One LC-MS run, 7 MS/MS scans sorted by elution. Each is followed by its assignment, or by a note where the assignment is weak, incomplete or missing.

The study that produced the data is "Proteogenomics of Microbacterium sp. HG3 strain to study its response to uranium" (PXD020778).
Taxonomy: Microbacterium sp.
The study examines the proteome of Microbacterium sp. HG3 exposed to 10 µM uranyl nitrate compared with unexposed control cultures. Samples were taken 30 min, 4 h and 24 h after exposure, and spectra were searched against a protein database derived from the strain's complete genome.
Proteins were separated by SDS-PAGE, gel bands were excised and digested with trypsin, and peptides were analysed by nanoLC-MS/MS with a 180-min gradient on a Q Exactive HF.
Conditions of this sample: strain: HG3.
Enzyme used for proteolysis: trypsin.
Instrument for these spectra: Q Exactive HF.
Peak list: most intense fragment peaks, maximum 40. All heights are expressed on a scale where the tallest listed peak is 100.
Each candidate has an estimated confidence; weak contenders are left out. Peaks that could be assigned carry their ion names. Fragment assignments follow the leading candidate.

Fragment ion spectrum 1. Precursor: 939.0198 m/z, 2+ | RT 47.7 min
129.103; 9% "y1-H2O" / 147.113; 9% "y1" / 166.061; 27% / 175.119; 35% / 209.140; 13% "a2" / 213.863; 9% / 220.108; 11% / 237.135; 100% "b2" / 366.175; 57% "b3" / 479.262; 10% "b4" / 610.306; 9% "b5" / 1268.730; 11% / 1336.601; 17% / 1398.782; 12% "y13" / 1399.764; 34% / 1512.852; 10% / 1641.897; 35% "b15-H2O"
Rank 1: VHEIMAEEGVRVPVIAK (0.90)
Calculated mass: 1876.0241 Da
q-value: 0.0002
Neutral mass: 1876.025 Da

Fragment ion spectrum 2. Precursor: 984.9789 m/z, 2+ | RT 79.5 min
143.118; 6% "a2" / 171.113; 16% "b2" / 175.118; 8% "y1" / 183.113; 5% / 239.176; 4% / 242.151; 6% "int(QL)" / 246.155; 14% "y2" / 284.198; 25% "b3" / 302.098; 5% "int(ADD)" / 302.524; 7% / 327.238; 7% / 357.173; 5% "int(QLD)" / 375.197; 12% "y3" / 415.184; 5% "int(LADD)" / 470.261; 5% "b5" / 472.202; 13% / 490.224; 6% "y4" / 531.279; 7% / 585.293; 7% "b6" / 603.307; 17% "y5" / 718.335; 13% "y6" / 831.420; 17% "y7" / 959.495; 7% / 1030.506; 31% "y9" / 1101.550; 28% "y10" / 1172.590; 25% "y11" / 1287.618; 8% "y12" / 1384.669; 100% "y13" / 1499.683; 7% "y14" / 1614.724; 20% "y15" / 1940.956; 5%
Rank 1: LGLADDPDAAAQLDLDEAR (0.70); LGLADDPDAAAQIDLDEAR (0.30)
These differ only by I and L, which have the same mass.
Neutral mass: 1967.943 Da

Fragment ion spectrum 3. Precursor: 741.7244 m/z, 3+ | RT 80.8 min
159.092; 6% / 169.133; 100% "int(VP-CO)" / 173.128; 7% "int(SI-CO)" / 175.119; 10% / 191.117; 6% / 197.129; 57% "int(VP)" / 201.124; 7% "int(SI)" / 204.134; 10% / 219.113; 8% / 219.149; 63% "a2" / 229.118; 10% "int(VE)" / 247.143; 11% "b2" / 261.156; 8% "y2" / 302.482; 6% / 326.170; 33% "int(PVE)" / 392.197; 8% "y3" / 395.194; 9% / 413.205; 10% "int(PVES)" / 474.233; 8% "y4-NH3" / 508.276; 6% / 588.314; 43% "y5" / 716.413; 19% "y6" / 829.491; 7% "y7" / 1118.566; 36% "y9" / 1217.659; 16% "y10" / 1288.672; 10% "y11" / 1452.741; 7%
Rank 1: FVPVESIYAVC[Carbamidomethyl]EIKPVMNK (0.99)
Calculated mass: 2222.1479 Da
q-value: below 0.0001
Neutral mass: 2222.151 Da

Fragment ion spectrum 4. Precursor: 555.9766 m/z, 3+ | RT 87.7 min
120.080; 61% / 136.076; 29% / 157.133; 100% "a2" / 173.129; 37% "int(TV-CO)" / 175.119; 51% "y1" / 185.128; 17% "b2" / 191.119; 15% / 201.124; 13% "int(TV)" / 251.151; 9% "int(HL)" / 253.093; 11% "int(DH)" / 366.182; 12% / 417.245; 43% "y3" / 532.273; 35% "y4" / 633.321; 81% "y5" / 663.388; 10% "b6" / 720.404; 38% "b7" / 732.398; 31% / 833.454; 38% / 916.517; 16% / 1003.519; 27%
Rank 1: ALLDHLGITVTDLER (0.99)
Calculated mass: 1664.9097 Da
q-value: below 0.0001
Neutral mass: 1664.908 Da

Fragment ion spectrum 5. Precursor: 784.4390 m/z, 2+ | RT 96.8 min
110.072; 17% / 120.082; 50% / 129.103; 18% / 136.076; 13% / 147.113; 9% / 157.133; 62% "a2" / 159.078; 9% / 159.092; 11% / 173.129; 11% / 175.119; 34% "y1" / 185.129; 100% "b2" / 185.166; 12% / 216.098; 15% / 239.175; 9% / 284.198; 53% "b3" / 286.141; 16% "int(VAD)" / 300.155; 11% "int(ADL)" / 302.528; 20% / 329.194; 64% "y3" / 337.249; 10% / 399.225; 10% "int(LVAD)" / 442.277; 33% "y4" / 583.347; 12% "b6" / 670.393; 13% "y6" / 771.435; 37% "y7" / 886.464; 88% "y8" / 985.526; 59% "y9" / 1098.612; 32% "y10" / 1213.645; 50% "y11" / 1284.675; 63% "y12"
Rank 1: ALVADLVDTVELPGR (0.99)
Calculated mass: 1566.8617 Da
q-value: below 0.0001
Protein: Peptide deformylase (def_1, A0A4Y4B7N2)
Neutral mass: 1566.863 Da

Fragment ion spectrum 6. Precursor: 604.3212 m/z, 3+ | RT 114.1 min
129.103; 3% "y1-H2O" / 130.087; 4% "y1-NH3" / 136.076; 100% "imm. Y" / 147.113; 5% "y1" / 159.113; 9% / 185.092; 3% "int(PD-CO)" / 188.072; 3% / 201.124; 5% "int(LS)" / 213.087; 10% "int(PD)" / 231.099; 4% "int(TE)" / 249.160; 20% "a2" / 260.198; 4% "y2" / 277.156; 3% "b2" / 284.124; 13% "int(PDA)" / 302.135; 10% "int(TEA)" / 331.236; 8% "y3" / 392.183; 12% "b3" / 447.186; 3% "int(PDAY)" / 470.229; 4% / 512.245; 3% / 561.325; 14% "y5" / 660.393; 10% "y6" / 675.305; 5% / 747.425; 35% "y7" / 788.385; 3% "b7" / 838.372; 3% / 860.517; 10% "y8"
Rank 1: YIDLPDAYLSVTEAIK (0.50); YIDLPDAYLSVTEALK (0.50)
These differ only by I and L, which have the same mass.
Neutral mass: 1809.942 Da

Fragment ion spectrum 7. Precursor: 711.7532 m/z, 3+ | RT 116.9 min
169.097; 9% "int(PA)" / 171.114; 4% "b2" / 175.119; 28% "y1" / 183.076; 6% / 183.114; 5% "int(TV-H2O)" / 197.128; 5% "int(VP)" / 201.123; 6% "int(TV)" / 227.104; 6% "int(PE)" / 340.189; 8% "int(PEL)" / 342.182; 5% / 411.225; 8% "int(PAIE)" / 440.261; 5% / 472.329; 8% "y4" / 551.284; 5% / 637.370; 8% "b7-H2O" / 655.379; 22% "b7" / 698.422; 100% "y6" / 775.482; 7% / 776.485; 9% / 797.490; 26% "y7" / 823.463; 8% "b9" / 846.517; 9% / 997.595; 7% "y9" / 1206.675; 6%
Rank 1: IGVNATVPAIEASLVPELLAR (0.90)
Calculated mass: 2132.2205 Da
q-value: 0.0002
Neutral mass: 2132.238 Da